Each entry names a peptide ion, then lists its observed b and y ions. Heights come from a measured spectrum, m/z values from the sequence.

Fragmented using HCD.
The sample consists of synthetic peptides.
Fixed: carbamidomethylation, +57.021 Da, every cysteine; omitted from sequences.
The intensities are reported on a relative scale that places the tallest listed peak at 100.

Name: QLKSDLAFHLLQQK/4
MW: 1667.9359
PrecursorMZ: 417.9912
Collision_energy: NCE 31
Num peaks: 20
147.113 39 y(1)
242.150 12 b(2)
275.171 24 y(2)
383.732 100 y(6)++
385.217 29 b(10)+++
403.230 18 y(3)
452.250 5 b(8)++
457.266 51 y(7)++
476.605 2 y(12)+++
492.785 53 y(8)++
516.314 75 y(4)
520.780 3 b(9)++
549.327 12 y(9)++
572.304 3 b(5)
629.398 75 y(5)
650.356 17 y(11)++
714.404 6 y(12)++
766.457 29 y(6)
913.525 11 y(7)
984.562 2 y(8)

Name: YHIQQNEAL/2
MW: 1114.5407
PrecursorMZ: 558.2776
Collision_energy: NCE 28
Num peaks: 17
132.102 62 y(1)
203.139 55 y(2)
301.130 31 b(2)
332.182 2 y(3)
335.669 5 b(5)++
392.690 31 b(6)++
414.214 27 b(3)
446.225 1 y(4)
457.212 91 b(7)++
492.730 6 b(8)++
542.272 40 b(4)
574.283 2 y(5)
670.331 46 b(5)
702.342 1 y(6)
784.374 49 b(6)
913.416 100 b(7)
984.453 48 b(8)

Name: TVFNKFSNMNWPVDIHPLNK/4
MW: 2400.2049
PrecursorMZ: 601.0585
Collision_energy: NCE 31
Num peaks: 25
147.113 16 y(1)
201.123 79 b(2)
261.156 21 y(2)
304.679 3 y(5)++
344.866 3 y(9)+++
348.192 3 b(3)
361.221 9 y(6)++
374.240 3 y(3)
418.735 6 y(7)++
462.235 2 b(4)
468.269 7 y(8)++
471.293 92 y(4)
516.795 90 y(9)++
608.352 21 y(5)
609.835 17 y(10)++
685.322 2 b(11)++
721.436 17 y(6)
734.370 3 y(18)+++
737.398 3 b(6)
836.462 45 y(7)
935.531 27 y(8)
938.473 8 b(8)
1032.584 100 y(9)
1183.556 6 b(10)
1218.663 8 y(10)

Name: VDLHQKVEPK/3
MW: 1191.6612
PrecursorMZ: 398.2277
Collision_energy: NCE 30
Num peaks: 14
147.113 23 y(1)
187.108 14 y(3)++
215.103 10 b(2)
244.166 100 y(2)
373.208 5 y(3)
433.248 57 y(7)++
472.277 9 y(4)
475.259 8 b(8)++
489.790 31 y(8)++
547.304 90 y(9)++
600.372 12 y(5)
721.399 9 b(6)
728.430 23 y(6)
865.489 8 y(7)

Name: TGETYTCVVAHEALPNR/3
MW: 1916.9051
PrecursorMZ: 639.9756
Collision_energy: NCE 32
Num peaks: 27
159.076 100 b(2)
175.119 15 y(1)
193.611 1 y(3)++
288.119 63 b(3)
289.162 3 y(2)
386.215 73 y(3)
389.167 19 b(4)
418.722 32 y(7)++
454.241 18 y(8)++
499.299 23 y(4)
503.775 19 y(9)++
552.230 4 b(5)
553.309 18 y(10)++
570.336 48 y(5)
633.325 49 y(11)++
683.848 89 y(12)++
699.378 48 y(6)
765.380 50 y(13)++
815.904 45 y(14)++
836.437 62 y(7)
880.425 11 y(15)++
907.474 71 y(8)
908.936 10 y(16)++
1006.543 45 y(9)
1105.611 16 y(10)
1265.642 10 y(11)
1366.690 7 y(12)

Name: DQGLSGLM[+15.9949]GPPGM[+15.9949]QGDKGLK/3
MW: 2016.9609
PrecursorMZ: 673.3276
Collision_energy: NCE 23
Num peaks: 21
147.113 2 y(1)
244.093 40 b(2)
301.114 26 b(3)
317.218 1 y(3)
414.198 11 b(4)
445.313 2 y(4)
446.731 1 y(8)++
501.230 4 b(5)
523.769 2 y(10)++
572.295 5 y(11)++
600.806 11 y(12)++
671.336 2 b(7)
730.865 4 y(14)++
759.376 28 y(15)++
802.892 83 y(16)++
818.371 2 b(8)
859.434 14 y(17)++
887.945 100 y(18)++
936.435 1 b(19)++
1143.583 1 y(11)
1200.604 1 y(12)

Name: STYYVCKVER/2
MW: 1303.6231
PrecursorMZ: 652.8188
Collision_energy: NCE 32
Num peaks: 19
175.119 31 y(1)
189.087 19 b(2)
304.162 13 y(2)
346.181 8 y(5)++
352.150 33 b(3)
395.716 15 y(6)++
403.230 15 y(3)
477.247 37 y(7)++
515.214 15 b(4)
531.325 24 y(4)
558.779 65 y(8)++
609.303 15 y(9)++
614.282 5 b(5)
691.356 100 y(5)
790.424 98 y(6)
953.487 79 y(7)
1001.476 3 b(8)
1116.551 37 y(8)
1130.519 3 b(9)

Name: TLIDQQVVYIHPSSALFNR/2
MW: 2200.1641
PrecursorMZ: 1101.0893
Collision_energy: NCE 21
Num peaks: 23
175.119 5 y(1)
215.139 3 b(2)
436.230 4 y(3)
549.314 4 y(4)
571.309 3 b(5)
571.309 3 y(10)++
699.367 13 b(6)
794.416 3 y(7)
798.436 25 b(7)
815.939 4 y(14)++
879.968 45 y(15)++
891.468 89 y(8)
897.504 23 b(8)
937.481 9 y(16)++
994.023 14 y(17)++
1028.527 100 y(9)
1060.567 24 b(9)
1141.611 29 y(10)
1173.651 28 b(10)
1304.675 45 y(11)
1310.710 54 b(11)
1403.743 29 y(12)
1502.811 10 y(13)

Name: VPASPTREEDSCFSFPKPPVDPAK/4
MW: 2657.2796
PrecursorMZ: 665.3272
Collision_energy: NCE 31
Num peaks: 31
147.113 25 y(1)
197.128 16 b(2)
218.150 8 y(2)
268.166 4 b(3)
315.203 100 y(3)
355.198 4 b(4)
355.203 4 b(7)++
362.205 14 y(7)++
430.230 3 y(4)
474.779 8 y(9)++
548.313 4 y(10)++
553.298 2 b(6)
591.830 2 y(11)++
626.351 9 y(6)
665.364 54 y(12)++
723.404 58 y(7)
736.353 4 y(19)+++
745.379 3 y(13)++
768.704 11 y(20)+++
782.035 1 b(21)+++
788.895 4 y(14)++
797.714 27 y(21)+++
821.393 41 y(22)+++
846.409 2 y(15)++
851.499 4 y(8)
853.744 18 y(23)+++
948.551 21 y(9)
968.449 2 b(17)++
1065.502 2 b(19)++
1095.620 2 y(10)
1182.652 3 y(11)

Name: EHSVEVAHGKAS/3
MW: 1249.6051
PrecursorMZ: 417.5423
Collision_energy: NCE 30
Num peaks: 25
106.050 36 y(1)
177.087 15 y(2)
250.135 100 y(5)++
267.109 88 b(2)
285.653 34 y(6)++
291.630 3 b(5)++
305.182 18 y(3)
335.188 18 y(7)++
354.141 15 b(3)
362.203 70 y(4)
399.709 25 y(8)++
449.243 22 y(9)++
453.209 19 b(4)
492.759 57 y(10)++
499.262 90 y(5)
537.770 3 b(10)++
561.289 6 y(11)++
570.299 49 y(6)
573.289 7 b(11)++
582.252 37 b(5)
669.368 20 y(7)
681.320 19 b(6)
752.357 6 b(7)
798.410 36 y(8)
897.479 5 y(9)

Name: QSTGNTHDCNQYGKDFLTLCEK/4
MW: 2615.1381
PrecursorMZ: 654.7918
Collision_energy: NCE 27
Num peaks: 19
147.113 12 y(1)
216.098 15 b(2)
276.155 12 y(2)
436.186 39 y(3)
549.270 48 y(4)
577.300 14 y(9)++
605.810 24 y(10)++
676.637 11 y(16)+++
687.342 42 y(11)++
710.319 42 y(17)+++
748.333 30 y(18)+++
763.402 34 y(6)
767.341 100 y(19)+++
801.023 63 y(20)+++
830.034 54 y(21)+++
888.408 15 y(14)++
910.470 21 y(7)
945.922 23 y(15)++
1025.497 40 y(8)